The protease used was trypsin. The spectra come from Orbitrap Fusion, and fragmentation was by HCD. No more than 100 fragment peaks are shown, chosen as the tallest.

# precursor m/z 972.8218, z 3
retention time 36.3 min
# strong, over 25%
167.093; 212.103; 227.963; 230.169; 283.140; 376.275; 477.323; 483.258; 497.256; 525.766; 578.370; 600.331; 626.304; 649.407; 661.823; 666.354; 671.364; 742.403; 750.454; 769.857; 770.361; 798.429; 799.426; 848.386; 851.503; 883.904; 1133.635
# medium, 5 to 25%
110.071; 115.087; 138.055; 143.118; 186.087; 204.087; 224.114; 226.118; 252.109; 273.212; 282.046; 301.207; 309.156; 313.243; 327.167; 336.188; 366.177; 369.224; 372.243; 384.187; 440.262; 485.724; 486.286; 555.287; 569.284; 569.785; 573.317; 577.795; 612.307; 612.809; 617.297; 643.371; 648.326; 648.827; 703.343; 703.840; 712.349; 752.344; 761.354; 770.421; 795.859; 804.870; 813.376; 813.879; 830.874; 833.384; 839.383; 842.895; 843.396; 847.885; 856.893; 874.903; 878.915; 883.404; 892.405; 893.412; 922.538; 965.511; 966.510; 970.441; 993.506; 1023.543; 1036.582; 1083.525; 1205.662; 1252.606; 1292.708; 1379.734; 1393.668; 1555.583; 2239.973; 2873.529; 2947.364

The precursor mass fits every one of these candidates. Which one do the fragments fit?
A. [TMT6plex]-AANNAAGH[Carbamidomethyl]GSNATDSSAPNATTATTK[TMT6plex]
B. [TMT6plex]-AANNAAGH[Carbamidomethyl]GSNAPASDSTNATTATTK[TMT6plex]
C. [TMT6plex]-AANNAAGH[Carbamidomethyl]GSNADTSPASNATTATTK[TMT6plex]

Answer: A

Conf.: probable, 90%
Ion assignments: 376.275 -> y(1), 477.323 -> y(2), 578.370 -> y(3), 649.407 -> y(4), 750.454 -> y(5), 851.503 -> y(6), 922.538 -> y(7), 1036.582 -> y(8), 1133.635 -> y(9), 301.207 -> b(1), 372.243 -> b(2), 486.286 -> b(3), 600.331 -> b(4), 671.364 -> b(5), 742.403 -> b(6), 799.426 -> b(7), 993.506 -> b(8), 497.256 -> b(8)++, 525.766 -> b(9)++, 569.284 -> b(10)++, 626.304 -> b(11)++, 661.823 -> b(12)++, 712.349 -> b(13)++, 769.857 -> b(14)++, 813.376 -> b(15)++, 856.893 -> b(16)++, 892.405 -> b(17)++, 617.297 -> b(11)-H2O++, 703.343 -> b(13)-H2O++, 703.840 -> b(13)-NH3++, 847.885 -> b(16)-H2O++, 848.386 -> b(16)-NH3++, 883.404 -> b(17)-H2O++, 883.904 -> b(17)-NH3++, 273.212 -> a(1), 643.371 -> a(5), 965.511 -> a(8), 186.087 -> internal AN, 212.103 -> internal PN, 224.114 -> internal GH[Carbamidomethyl]-CO, 252.109 -> internal GH[Carbamidomethyl], 283.140 -> internal APN, 384.187 -> internal PNAT, 110.071 -> H immonium, 230.169 -> cleaved tag, 569.785 -> b(10)++ 13C, 770.361 -> b(14)++ 13C